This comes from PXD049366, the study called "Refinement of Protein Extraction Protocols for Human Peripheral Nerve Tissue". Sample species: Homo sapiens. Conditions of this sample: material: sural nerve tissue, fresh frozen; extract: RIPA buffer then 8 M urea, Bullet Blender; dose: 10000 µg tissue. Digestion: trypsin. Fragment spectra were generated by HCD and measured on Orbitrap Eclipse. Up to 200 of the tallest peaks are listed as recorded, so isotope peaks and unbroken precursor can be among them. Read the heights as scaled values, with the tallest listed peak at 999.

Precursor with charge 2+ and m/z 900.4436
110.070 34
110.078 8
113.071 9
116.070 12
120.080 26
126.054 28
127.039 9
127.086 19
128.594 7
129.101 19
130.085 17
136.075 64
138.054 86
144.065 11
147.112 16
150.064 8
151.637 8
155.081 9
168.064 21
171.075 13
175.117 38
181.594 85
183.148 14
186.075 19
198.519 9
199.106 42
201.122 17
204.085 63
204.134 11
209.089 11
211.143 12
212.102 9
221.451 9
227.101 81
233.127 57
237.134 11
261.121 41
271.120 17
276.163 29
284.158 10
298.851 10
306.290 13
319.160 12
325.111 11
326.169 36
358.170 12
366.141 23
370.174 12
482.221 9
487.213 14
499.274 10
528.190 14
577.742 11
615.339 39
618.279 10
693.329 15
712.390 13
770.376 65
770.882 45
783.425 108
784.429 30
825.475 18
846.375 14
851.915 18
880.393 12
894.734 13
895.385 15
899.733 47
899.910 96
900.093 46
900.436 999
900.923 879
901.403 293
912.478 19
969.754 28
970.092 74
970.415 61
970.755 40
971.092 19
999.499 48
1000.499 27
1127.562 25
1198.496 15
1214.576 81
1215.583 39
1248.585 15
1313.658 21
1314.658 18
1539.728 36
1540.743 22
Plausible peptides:
  PYPEVSQSEPAPLETR - firm, 99%
Molecular formula: C79H122N20O28
Source protein: Target of Nesh-SH3 (ABI3BP, Q7Z7G0)
Residues: 586-601
Organism: Homo sapiens
Observed mass: 1798.873 Da
Peak labels:
- Imm-Y, 136.075
- y1, 175.117
- a2, 233.127
- b2, 261.121
- y2, 276.163
- int. PEV, 326.169
- b3, 358.170
- b4, 487.213
- y5, 615.339
- y14²⁺, 770.376
- y14²⁺ isotope, 770.882
- y7, 783.425
- y7 isotope, 784.429
- y15²⁺, 851.915
- precursor²⁺, 900.436
- y8, 912.478
- y9, 999.499
- y9 isotope, 1000.499
- y10, 1127.562
- y11, 1214.576
- y11 isotope, 1215.583
- y12, 1313.658
- y12 isotope, 1314.658
- y14, 1539.728
- y14 isotope, 1540.743